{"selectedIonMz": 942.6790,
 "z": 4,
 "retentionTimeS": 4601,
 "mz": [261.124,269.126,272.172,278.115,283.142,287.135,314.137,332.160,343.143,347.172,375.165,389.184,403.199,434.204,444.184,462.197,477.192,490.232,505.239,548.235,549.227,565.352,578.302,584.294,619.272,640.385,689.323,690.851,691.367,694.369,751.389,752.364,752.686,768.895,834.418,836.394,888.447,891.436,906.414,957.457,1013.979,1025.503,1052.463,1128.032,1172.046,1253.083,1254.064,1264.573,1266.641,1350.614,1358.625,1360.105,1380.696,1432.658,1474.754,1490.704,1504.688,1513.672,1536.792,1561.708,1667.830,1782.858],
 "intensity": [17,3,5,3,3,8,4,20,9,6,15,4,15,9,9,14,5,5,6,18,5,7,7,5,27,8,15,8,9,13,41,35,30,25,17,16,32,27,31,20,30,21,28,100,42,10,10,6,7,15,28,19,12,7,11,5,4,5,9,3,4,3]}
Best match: TDPYAASAQFPNYSPMNMNMGVNVAAHHGPGAFFR - confident, 99%
Modifications: none
Formula: C167H239N47O48S3
Precursor error: +0.0 ppm
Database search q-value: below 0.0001
Species: Mus musculus
Observed mass: 3766.687 Da
Peak assignments: 261.124 int(PY) | 269.126 int(SAQ-H2O) | 278.115 int(NY) | 283.142 int(GPGA) | 287.135 int(SAQ) | 314.137 b3 | 332.160 int(PYA) | 343.143 int(PMN) | 347.172 int(AQF) | 375.165 int(PNY) | 403.199 int(PYAA) | 434.204 int(SAQF) | 462.197 int(PNYS) | 477.192 b4 | 490.232 int(PYAAS) | 548.235 b5 | 584.294 y11²⁺ | 619.272 b6 | 690.851 y13²⁺ | 694.369 y6 | 751.389 y7 | 752.364 y21³⁺ | 768.895 y15²⁺ | 834.418 y16²⁺ | 888.447 y8 | 891.436 y17²⁺ | 1013.979 y19²⁺ | 1025.503 y9 | 1052.463 b10 | 1128.032 y21²⁺ | 1253.083 y23²⁺ | 1266.641 y12 | 1358.625 y25²⁺ | 1380.696 y13 | 1513.672 b14 | 1536.792 y15 | 1667.830 y16

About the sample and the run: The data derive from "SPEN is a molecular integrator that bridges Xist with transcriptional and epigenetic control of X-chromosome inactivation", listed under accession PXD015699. The sample was taken from Mus musculus. Protease: trypsin. The instrument was Q Exactive HF-X, and the fragmentation method was HCD.